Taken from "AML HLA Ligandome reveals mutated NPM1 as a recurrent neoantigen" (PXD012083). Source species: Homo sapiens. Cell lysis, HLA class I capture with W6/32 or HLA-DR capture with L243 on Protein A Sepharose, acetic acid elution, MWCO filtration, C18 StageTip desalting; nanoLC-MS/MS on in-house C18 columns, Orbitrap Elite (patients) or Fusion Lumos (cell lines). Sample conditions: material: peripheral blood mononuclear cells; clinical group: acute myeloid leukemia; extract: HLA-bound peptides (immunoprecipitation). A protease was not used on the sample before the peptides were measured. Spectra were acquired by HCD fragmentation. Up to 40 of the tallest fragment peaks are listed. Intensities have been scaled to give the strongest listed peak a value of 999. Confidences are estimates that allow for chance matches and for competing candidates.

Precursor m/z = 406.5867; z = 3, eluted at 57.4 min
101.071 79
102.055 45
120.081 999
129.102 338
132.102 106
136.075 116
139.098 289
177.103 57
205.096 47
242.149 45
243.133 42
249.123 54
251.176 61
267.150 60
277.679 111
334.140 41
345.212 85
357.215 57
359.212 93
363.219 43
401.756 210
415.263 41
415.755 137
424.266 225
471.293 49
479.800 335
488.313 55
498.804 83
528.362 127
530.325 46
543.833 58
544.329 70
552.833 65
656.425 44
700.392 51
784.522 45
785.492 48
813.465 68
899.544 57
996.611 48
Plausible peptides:
- QRLRYIKQL (high)
Modifications: none
Chemical formula: C55H96N18O13
Calculated mass: 1216.7404 Da
Share of listed intensity explained: 29%
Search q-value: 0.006
Organism: Homo sapiens
Observed mass: 1216.738 Da
Residues whose order the peaks leave open: Q1-R4
Peaks accounted for:
a1	101.07
y1	132.10
Imm-Y	136.08
y2-H2O	242.15
y2-NH3	243.13
y4^2+	251.18
b4^2+	277.68
b5^2+	359.21
b6^2+	415.76
b7-NH3^2+	471.29
b7^2+	479.80
b8^2+	543.83
b5-NH3	700.39
b6-NH3	813.47